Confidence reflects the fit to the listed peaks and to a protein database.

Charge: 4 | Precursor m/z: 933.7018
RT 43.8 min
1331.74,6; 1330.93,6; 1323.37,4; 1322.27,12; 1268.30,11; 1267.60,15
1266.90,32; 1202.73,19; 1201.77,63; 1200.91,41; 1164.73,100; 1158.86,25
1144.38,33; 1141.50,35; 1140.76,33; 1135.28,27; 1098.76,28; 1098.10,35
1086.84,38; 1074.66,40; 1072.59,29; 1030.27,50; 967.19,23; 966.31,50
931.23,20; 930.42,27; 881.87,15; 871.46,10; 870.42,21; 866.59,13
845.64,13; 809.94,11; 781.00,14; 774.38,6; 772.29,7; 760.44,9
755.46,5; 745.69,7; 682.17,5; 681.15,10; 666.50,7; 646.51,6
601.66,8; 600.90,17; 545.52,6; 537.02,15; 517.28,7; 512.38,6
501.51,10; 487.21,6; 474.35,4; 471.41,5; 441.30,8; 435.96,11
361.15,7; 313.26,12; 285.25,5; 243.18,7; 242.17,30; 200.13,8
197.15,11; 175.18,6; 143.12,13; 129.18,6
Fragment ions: y4 = 517.28 | y5 = 646.51 | y6 = 774.38 | y12 2+ = 745.69 | y13 2+ = 809.94 | y14 2+ = 866.59 | y15 2+ = 930.42 | y16 2+ = 966.31 | y17 2+ = 1030.27 | y18 2+ = 1086.84 | y19 2+ = 1144.38 | y21 2+ = 1266.90 | y22 2+ = 1330.93 | y27 3+ = 1074.66 | y28 3+ = 1098.10 | y29 3+ = 1140.76 | b2 = 143.12 | b3 = 242.17 | b4 = 313.26 | b5 = 441.30 | b6 = 512.38 | b8 = 755.46 | b9 = 870.42 | b9 2+ = 435.96 | b10 2+ = 501.51 | b11 = 1072.59 | b11 2+ = 537.02 | b12 2+ = 600.90 | b13 = 1331.74 | b13 2+ = 666.50 | b15 2+ = 781.00 | y1-H2O = 129.18 | a4 = 285.25 | y11 2+ or y17-H2O 3+ = 681.15 | y20 2+ or b12 = 1200.91 | b9 M+1 = 871.46
Potential peptides:
1) AAVAQASRDMAQMNDLQAQIEESNKEKQELQEK | 99%
Modifications: none
Molecular formula: C152H255N47O58S2
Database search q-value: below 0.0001
From protein: Unconventional myosin-XVIIIa (Myo18a, Q9JMH9)
Protein positions: 1760-1792
Protein's organism: Mus musculus

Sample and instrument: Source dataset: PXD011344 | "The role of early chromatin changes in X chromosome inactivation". The biological source of the sample is Mus musculus. Digestion was done with trypsin. The spectra come from Orbitrap Fusion, and fragmentation was by HCD. The fragment scans are low resolution (about ±0.5 m/z).